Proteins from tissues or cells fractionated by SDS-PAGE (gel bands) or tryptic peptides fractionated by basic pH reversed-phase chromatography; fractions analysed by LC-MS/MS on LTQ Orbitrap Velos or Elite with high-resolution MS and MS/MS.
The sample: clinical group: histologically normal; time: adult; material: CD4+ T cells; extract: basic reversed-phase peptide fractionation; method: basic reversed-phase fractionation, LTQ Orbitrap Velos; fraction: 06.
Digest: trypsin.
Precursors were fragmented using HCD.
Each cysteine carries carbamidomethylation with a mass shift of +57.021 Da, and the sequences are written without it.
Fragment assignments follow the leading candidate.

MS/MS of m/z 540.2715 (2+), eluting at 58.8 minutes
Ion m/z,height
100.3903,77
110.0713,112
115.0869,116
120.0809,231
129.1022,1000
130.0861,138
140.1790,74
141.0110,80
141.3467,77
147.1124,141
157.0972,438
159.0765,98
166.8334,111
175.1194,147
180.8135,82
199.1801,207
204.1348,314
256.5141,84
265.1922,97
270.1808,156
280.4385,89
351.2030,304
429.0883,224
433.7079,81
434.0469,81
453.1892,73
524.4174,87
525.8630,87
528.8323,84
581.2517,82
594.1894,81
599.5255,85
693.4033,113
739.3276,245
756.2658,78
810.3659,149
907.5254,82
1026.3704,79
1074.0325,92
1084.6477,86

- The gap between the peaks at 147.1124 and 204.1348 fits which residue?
  Subtraction gives 57.0224, which matches the residue mass of glycine (G) (57.0215).

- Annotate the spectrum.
  120.0809 -> imm. F; 129.1022 -> a1; 130.0861 -> y1-NH3; 147.1124 -> y1; 157.0972 -> b1; 159.0765 -> internal AS; 204.1348 -> y2; 270.1808 -> b2; 351.2030 -> y3; 581.2517 -> y5; 739.3276 -> y7; 810.3659 -> y8

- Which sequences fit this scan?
  1. [+43.0058]-LLASADDFGK, 0.99

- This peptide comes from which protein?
  Echinoderm microtubule-associated protein-like 2 (EML2, O95834), residues 587 to 596.

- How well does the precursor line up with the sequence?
  That is an error of -1.0 ppm, since the calculated m/z is 540.2720.

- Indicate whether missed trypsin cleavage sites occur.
  It has none.

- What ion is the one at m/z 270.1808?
  Ion: b2. m/z: 270.1808. Corresponds to the first 2 residues (LL), charge 1+.